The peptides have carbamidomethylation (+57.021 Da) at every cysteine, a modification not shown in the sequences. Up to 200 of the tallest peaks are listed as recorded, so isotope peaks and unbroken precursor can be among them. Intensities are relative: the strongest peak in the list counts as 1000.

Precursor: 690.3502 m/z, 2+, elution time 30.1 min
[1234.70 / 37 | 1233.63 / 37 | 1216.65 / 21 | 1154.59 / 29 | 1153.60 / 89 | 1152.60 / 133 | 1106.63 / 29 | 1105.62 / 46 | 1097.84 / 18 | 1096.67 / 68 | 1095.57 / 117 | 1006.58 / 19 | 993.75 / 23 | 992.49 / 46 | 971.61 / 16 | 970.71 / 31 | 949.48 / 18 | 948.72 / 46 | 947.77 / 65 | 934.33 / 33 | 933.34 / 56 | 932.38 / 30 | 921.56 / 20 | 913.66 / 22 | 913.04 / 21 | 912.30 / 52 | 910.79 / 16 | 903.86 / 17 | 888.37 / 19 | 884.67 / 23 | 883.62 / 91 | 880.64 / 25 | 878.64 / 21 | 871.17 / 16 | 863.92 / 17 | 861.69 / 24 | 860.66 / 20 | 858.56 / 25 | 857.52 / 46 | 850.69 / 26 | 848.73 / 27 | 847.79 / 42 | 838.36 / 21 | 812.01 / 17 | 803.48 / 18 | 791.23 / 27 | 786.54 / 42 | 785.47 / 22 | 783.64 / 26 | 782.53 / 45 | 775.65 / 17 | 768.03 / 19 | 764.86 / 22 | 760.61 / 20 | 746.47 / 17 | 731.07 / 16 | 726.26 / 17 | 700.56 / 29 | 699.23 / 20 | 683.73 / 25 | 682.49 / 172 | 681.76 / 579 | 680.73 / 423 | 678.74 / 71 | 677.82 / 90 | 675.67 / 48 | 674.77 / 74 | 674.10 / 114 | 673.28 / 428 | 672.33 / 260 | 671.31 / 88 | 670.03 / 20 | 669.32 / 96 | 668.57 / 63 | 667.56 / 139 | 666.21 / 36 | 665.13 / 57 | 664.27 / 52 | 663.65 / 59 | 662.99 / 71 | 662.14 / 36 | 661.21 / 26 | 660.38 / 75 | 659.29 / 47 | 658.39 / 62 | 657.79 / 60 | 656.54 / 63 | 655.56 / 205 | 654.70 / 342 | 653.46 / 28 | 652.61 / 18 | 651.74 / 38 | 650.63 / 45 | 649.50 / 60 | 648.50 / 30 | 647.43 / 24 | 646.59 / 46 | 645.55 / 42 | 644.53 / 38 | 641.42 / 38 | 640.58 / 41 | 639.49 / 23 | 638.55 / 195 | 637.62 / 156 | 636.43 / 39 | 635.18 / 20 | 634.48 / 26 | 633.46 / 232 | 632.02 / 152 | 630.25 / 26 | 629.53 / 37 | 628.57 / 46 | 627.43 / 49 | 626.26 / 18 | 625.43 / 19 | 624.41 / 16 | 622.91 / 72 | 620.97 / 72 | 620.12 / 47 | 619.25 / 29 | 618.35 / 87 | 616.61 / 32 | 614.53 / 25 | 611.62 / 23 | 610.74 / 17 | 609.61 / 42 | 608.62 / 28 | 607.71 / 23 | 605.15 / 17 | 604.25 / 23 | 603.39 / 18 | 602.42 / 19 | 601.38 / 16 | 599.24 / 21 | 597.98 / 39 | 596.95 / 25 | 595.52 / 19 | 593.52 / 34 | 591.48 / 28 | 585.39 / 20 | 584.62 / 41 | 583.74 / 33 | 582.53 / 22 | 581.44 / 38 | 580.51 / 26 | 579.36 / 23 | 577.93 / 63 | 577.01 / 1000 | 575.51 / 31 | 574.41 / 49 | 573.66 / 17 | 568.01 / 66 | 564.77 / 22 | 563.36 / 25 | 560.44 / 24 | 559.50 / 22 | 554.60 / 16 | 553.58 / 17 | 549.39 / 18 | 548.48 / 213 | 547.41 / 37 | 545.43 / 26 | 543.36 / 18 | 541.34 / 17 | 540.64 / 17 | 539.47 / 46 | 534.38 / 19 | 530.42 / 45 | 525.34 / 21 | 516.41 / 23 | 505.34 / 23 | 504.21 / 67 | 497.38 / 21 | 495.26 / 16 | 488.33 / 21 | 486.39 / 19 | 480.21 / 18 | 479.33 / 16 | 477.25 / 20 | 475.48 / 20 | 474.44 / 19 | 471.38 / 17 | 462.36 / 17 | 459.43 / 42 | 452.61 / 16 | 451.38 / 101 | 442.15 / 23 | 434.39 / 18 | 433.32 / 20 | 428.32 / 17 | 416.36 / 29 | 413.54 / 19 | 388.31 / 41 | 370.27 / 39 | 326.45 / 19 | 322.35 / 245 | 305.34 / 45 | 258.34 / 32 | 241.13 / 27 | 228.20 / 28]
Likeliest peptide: NLGPDTDHAALQK
Posterior probability: 99%
Mass error: +1.3 ppm; Share of listed intensity explained: 28%; Precursor neutral mass: 1378.686 Da; Order not fixed by the main ion series: P4-D5
Peak identities:
- 577.01: y11++
- 681.76: precursor-H2O++
- 633.46: y12++
- 548.48: y10++
- 667.56: y6+
- 1152.60: y11+
- 1095.57: y10+
- 883.62: y8+
- 1153.60: y11+ iso1
- 1096.67: y10+ iso1
- 668.57: y6+ iso1
- 992.49: b10+
- 1105.62: b11+
- 782.53: y7+
- 530.42: y5+
- 459.43: y4+
- 388.31: y3+
- 1233.63: b12+
- 1106.63: b11+ iso1
- 228.20: b2+
- 783.64: y7+ iso1
- 884.67: y8+ iso1
- 1216.65: b12-NH3+
- 497.38: b5+
- 921.56: b9+

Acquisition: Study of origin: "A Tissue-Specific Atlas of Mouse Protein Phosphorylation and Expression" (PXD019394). This sample is of Mus musculus origin. Sample details: run type: fraction series; material: brain; extract: whole proteome, in-gel tryptic digest; fraction: 1. Digested with trypsin. Data were collected with CID fragmentation on LTQ Orbitrap. Low-resolution MS/MS; allow 0.5 m/z on fragment masses.